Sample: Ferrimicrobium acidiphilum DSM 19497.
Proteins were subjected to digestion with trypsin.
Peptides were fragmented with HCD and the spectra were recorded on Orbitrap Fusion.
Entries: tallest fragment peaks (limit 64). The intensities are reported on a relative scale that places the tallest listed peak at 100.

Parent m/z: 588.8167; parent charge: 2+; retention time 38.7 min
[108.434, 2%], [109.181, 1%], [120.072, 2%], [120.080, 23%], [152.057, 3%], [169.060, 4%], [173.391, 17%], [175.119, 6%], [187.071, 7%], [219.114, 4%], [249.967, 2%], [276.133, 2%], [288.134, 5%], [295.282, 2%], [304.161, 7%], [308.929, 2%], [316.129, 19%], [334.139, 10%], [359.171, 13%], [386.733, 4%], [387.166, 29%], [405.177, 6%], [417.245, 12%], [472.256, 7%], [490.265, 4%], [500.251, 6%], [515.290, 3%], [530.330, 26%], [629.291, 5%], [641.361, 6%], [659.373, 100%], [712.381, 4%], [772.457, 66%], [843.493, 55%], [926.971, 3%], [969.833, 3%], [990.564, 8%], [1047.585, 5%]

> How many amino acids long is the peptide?
10 amino acid residues.

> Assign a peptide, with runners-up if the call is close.
EGFAIELLQ[Deamidated]R
Estimated confidence: 99%
Lower-ranked matches: nothing close

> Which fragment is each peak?
659.373 [y5] | 772.457 [y6] | 843.493 [y7] | 387.166 [b4-H2O] | 530.330 [y4] | 120.080 [Imm-F] | 316.129 [b3-H2O] | 417.245 [y3] | 334.139 [b3] | 990.564 [y8] | 187.071 [b2] | 304.161 [y2] | 500.251 [b5-H2O] | 175.119 [y1] | 641.361 [y5-H2O] | 405.177 [b4] | 1047.585 [y9] | 629.291 [b6-H2O] | 386.733 [y6^2+] | 169.060 [b2-H2O] | 219.114 [int(FA)] | 515.290 [y9-H2O^2+] | 276.133 [int(GFA)]

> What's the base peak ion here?
Assignment for m/z 659.373: y5, i.e. the last 5 residues (ELLQR), charge 1+.

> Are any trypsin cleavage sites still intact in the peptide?
No.